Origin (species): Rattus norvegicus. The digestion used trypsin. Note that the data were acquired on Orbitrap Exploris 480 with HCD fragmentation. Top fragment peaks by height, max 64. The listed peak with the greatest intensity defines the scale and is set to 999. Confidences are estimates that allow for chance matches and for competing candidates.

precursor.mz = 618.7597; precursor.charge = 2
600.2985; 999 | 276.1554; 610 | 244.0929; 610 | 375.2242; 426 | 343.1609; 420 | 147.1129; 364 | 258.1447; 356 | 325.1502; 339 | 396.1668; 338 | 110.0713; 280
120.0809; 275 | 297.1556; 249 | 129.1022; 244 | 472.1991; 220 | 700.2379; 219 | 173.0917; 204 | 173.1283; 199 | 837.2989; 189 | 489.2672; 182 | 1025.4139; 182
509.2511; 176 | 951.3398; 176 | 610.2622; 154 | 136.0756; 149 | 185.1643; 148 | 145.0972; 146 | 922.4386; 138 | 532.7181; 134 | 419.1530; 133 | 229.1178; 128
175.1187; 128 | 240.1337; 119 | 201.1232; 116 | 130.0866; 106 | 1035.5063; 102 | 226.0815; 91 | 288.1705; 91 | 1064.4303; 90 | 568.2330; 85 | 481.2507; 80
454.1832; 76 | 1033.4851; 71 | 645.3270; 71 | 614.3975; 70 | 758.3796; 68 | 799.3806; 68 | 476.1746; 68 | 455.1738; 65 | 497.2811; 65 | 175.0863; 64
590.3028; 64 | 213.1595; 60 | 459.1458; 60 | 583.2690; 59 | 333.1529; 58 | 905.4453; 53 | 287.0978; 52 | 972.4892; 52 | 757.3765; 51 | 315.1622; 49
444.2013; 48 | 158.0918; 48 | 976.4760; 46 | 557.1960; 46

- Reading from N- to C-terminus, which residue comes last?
  The residue is arginine (R).

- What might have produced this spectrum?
  TALNHC[+45.9877]NLC[+45.9877]R (very strong)

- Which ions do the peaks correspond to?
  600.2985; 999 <?> | 276.1554; 610 <?> | 244.0929; 610 <?> | 375.2242; 426 <?> | 343.1609; 420 <?> | 147.1129; 364 <?> | 258.1447; 356 <?> | 325.1502; 339 <?> | 396.1668; 338 <?> | 110.0713; 280 <immonium H>
120.0809; 275 <?> | 297.1556; 249 <?> | 129.1022; 244 <?> | 472.1991; 220 <?> | 700.2379; 219 <y5> | 173.0917; 204 <b2> | 173.1283; 199 <?> | 837.2989; 189 <y6> | 489.2672; 182 <?> | 1025.4139; 182 <?>
509.2511; 176 <?> | 951.3398; 176 <y7> | 610.2622; 154 <?> | 136.0756; 149 <?> | 185.1643; 148 <?> | 145.0972; 146 <a2> | 922.4386; 138 <?> | 532.7181; 134 <y8++> | 419.1530; 133 <y6++> | 229.1178; 128 <?>
175.1187; 128 <y1> | 240.1337; 119 <?> | 201.1232; 116 <?> | 130.0866; 106 <?> | 1035.5063; 102 <?> | 226.0815; 91 <?> | 288.1705; 91 <?> | 1064.4303; 90 <y8> | 568.2330; 85 <y9++> | 481.2507; 80 <?>
454.1832; 76 <?> | 1033.4851; 71 <?> | 645.3270; 71 <?> | 614.3975; 70 <?> | 758.3796; 68 <?> | 799.3806; 68 <?> | 476.1746; 68 <y7++> | 455.1738; 65 <?> | 497.2811; 65 <?> | 175.0863; 64 <?>
590.3028; 64 <?> | 213.1595; 60 <?> | 459.1458; 60 <?> | 583.2690; 59 <?> | 333.1529; 58 <?> | 905.4453; 53 <?> | 287.0978; 52 <?> | 972.4892; 52 <?> | 757.3765; 51 <?> | 315.1622; 49 <?>
444.2013; 48 <?> | 158.0918; 48 <y1-NH3> | 976.4760; 46 <?> | 557.1960; 46 <?>

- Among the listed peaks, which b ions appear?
  b2.

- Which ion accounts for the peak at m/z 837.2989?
  That peak, m/z 837.2989, is y6: the last 6 residues (HCNLCR), charge 1+.

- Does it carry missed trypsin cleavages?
  None.

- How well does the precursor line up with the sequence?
  That is an error of +1.4 ppm, since the calculated m/z is 618.7589.